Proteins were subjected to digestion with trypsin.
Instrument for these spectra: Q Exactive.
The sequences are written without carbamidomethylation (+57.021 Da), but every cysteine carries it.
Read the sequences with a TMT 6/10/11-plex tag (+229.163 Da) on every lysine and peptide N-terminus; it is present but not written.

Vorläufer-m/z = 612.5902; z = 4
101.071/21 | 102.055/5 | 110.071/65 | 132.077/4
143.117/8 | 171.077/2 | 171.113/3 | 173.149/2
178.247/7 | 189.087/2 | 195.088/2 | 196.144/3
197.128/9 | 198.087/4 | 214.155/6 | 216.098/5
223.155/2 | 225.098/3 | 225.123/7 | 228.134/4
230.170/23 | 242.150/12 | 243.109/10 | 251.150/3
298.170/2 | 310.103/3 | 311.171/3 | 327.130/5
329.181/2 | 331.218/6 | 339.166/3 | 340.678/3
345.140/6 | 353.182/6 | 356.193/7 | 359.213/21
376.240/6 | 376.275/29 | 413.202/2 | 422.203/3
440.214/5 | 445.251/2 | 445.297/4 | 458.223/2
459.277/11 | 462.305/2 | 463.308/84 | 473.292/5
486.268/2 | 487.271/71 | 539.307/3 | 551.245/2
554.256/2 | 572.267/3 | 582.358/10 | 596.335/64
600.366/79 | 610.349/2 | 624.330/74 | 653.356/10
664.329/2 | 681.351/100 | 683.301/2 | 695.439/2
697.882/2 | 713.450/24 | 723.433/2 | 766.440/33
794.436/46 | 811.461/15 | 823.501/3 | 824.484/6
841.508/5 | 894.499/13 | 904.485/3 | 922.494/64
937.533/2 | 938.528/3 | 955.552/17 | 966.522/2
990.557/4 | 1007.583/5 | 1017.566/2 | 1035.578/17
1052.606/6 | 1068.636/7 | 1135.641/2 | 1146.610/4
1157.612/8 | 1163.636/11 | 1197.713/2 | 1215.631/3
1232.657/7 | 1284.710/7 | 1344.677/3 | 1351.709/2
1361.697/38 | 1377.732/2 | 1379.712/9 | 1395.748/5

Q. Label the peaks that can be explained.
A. y1 +K 376.275, y2 +S 463.308, y3 +H 600.366, y4 +L 713.450, y5 +Q 841.508, y6 +N 955.552, y7 +I 1068.636, y9 +SE 1284.710, b1 +E 359.213, b2 +Q 487.271, b3 +H 624.330, b4 +G 681.351, b5 +L 794.436, b6 +Q 922.494, b7 +L 1035.578, b8 +Q 1163.636, b10 +SE 1379.712, y2-H2O 445.297, y2-H2O++ 223.155, y3-H2O 582.358, y4-H2O 695.439, y5-H2O 823.501, y5-NH3 824.484, y6-H2O 937.533, y6-NH3 938.528, y10-NH3 1395.748, y10-H2O++ 697.882, b4-NH3 664.329, b6-H2O 904.485, b7-H2O 1017.566, b8-NH3 1146.610, b9-H2O 1232.657, b10-H2O 1361.697, a1 331.218, a2 459.277, a3 596.335, a4 653.356, a5 766.440, a6 894.499, a7 1007.583, a8 1135.641, a10 1351.709, int(GL-CO) 143.117, int(GL) 171.113, int(HG) 195.088, int(QS-H2O) 198.087, int(LQ-CO) 214.155, int(QS) 216.098, int(HS) 225.098, int(IN) 228.134, int(LQ) 242.150, int(NQ) 243.109, int(LH) 251.150, int(LQS-H2O) 311.171, int(QSE-H2O) 327.130, int(LQS) 329.181, int(QSE) 345.140, int(INQ) 356.193, int(LQSE) 458.223, imm Q 101.071, imm E 102.055, imm H 110.071, cleaved tag 230.170

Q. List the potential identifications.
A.
1) EQHGLQLQSEINQLHSK	very strong, 99%

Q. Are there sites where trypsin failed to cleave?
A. None.

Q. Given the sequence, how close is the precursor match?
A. The mass error is -0.7 ppm, as the calculated m/z is 612.5906.

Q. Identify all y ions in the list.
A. y1, y2, y3, y4, y5, y6, y7 and y9.